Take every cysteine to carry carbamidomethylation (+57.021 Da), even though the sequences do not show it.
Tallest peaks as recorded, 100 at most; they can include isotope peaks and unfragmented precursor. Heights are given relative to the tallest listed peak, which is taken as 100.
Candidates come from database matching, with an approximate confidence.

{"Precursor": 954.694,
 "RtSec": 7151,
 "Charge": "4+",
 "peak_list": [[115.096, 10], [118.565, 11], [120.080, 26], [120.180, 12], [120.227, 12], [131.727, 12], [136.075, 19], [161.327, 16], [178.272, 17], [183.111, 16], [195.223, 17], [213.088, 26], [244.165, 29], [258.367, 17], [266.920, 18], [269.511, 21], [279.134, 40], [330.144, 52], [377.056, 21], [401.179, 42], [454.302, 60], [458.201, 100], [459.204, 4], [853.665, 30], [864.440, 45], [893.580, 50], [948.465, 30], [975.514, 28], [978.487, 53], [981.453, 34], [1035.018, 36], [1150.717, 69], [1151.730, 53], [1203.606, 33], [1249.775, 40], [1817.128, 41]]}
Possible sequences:
1. [Gln->pyro-Glu]-QAFAGLPDLNQCETLVDYGNVYHDHEELIDTQK	0.60
2. other	0.40
Neutral mass: 3814.747 Da
Fragment ions:
458.20 → b5
330.14 → b3
401.18 → b4
975.51 → y8
120.08 → imm(F)
136.08 → imm(Y)
459.20 → b5 iso1

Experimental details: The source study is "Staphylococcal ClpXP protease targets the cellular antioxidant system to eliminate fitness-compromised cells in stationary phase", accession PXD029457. The sample under study is from Staphylococcus aureus. Digestion: trypsin. The mass spectrometer used for acquisition was Orbitrap Fusion Lumos.